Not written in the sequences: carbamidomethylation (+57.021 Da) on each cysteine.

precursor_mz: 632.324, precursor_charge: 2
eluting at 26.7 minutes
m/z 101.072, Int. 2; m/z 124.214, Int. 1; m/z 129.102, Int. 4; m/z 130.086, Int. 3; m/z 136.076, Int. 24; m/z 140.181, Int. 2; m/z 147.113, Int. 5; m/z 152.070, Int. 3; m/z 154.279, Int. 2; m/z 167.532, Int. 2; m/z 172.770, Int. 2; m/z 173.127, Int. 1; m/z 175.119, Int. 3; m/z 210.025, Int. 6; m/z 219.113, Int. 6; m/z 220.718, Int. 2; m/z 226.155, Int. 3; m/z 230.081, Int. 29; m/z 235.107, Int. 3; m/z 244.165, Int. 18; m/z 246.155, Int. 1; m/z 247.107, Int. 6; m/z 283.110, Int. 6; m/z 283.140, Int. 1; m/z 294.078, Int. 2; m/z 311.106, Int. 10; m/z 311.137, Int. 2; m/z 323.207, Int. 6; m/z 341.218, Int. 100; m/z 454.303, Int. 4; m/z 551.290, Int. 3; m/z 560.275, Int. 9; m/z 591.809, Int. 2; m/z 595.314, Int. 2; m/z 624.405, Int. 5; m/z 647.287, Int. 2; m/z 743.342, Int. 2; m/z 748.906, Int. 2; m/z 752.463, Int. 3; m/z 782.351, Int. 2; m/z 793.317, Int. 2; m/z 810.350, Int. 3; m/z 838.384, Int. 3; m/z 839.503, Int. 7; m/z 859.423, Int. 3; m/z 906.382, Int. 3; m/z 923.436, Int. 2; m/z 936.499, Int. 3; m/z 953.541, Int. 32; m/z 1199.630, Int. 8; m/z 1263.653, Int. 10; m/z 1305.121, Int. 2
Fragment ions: 147.11 (y1 +K); 244.17 (y2 +P); 341.22 (y3 +P); 454.30 (y4 +L); 624.41 (y6 +GL); 752.46 (y7 +Q); 839.50 (y8 +S); 953.54 (y9 +N); 311.11 (b2 +YM[+15.9949]); 810.35 (b7); 923.44 (b8 +L); 129.10 (y1-H2O); 130.09 (y1-NH3); 226.16 (y2-H2O); 323.21 (y3-H2O); 247.11 (b2-CH4SO); 793.32 (b7-NH3); 283.11 (a2); 782.35 (a7); 101.07 (immonium Q); 136.08 (immonium Y)
Proposed peptide: YM[+15.9949]NSQGLLPPK - near certain, 99%
Mods: oxidation on M2
Formula: C56H90N14O17S
Theoretical neutral mass: 1262.6329 Da
Bond coverage: 8 of 10
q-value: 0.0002
Residues whose order the peaks leave open: Y1-M2, G6-L7

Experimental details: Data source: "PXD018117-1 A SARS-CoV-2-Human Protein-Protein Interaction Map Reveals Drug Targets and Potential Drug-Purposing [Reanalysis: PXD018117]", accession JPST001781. Proteins were subjected to digestion with trypsin. Run on Q Exactive Plus.